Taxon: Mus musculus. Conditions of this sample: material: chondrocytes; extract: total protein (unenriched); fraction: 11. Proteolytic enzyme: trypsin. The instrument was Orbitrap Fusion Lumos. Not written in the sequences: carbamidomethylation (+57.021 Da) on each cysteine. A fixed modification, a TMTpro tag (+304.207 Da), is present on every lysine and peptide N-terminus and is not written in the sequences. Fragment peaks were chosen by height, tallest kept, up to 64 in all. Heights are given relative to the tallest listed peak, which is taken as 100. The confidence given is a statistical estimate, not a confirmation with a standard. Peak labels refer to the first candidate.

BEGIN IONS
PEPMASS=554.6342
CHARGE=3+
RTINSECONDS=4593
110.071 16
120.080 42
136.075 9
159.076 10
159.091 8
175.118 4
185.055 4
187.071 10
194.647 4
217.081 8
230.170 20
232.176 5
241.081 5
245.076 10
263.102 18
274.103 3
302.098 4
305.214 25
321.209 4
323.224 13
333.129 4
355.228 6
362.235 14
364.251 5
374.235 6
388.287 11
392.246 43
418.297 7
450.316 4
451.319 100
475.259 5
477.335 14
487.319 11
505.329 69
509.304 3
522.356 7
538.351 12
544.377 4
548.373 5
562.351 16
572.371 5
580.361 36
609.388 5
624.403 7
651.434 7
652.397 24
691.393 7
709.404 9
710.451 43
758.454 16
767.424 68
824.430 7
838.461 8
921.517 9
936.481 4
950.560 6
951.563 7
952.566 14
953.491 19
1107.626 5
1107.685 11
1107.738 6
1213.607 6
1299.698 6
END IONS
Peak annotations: 451.32: y1 +K, 580.36: y2 +E, 709.40: y3 +E, 824.43: y4 +D, 392.25: b1 +S, 505.33: b2 +I, 652.40: b3 +F, 767.42: b4 +D, 838.46: b5 +A, 953.49: b6 +D, 562.35: y2-H2O, 691.39: y3-H2O, 487.32: b2-H2O, 364.25: a1, 477.34: a2, 624.40: a3, 159.08: internal DA-CO, 187.07: internal DA, 217.08: internal DE-CO, 245.08: internal DE, 263.10: internal FD, 302.10: internal DAD, 120.08: F immonium, 305.21: whole tag
Matches: {"SIFDADEEK": 0.99}
Modifications: only the fixed ones; Chemical formula: C61[13C]14H118N12[15N]4O25; Calculated monoisotopic mass: 1660.8805 Da; Cleavages seen: 8 of 8; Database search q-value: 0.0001; Organism: Mus musculus; Observed mass: 1660.881 Da; Residues whose order the peaks leave open: none